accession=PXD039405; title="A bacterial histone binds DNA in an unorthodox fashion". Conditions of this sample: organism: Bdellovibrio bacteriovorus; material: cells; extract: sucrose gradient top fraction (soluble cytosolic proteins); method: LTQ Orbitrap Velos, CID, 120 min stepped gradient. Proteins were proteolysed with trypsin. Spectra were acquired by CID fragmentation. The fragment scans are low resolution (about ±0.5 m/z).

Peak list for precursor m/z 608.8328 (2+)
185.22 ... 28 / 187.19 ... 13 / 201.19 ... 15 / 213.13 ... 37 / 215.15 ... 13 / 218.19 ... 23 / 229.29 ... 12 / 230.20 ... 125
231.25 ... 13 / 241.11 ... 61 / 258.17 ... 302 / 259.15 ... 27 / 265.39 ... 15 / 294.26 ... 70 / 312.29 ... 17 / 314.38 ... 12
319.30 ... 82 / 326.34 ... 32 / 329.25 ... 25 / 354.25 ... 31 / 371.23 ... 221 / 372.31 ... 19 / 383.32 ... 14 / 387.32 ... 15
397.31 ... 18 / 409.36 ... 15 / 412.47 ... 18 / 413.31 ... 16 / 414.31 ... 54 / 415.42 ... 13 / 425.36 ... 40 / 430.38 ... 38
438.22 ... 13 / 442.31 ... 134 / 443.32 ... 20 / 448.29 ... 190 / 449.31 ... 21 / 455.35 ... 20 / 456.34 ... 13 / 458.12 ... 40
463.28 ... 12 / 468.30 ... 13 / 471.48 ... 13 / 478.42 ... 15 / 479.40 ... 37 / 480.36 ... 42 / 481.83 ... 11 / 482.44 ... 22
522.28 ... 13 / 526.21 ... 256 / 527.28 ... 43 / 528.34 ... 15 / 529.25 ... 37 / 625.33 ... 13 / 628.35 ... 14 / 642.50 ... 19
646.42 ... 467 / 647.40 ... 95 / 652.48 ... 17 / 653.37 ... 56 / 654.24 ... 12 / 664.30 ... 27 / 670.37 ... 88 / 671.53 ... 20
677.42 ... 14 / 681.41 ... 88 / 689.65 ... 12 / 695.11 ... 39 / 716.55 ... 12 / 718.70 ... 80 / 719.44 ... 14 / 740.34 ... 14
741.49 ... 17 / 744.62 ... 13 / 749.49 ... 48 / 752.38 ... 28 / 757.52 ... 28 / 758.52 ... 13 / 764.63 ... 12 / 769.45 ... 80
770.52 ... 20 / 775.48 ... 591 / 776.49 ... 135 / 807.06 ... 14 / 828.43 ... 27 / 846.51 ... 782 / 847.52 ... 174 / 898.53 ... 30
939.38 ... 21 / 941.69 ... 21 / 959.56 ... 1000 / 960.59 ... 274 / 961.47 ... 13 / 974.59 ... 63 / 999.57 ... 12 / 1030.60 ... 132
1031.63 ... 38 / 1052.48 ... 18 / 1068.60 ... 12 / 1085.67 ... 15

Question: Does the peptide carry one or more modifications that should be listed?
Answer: No reportable modification.

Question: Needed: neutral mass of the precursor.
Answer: (m/z − 1.00728) × 2 = 1215.651 Da.

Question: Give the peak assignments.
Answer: 218.19 is y2+; 230.20 is a2+; 258.17 is b2+; 319.30 is y3+; 354.25 is b3-NH3+; 371.23 is b3+; 372.31 is b3+ M+1; 414.31 is a4+; 442.31 is b4+; 443.32 is b4+ M+1; 448.29 is y4+; 449.31 is y4+ M+1; 480.36 is y9++; 529.25 is y5-H2O+; 646.42 is y6+; 647.40 is y6+ M+1; 670.37 is b6+; 671.53 is b6+ M+1; 757.52 is y7-H2O+; 758.52 is y7-H2O+ M+1; 769.45 is b7+; 770.52 is b7+ M+1; 775.48 is y7+; 776.49 is y7+ M+1; 828.43 is y8-H2O+; 846.51 is y8+; 847.52 is y8+ M+1; 898.53 is b8+; 959.56 is y9+; 960.59 is y9+ M+1; 1030.60 is y10+; 1031.63 is y10+ M+1

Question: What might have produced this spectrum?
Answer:
- WALAEVVETAK (prob. 99%)

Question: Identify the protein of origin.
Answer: Small ribosomal subunit protein uS17 (rpsQ, Q6MJ23, Bdellovibrio bacteriovorus), residues 78 to 88.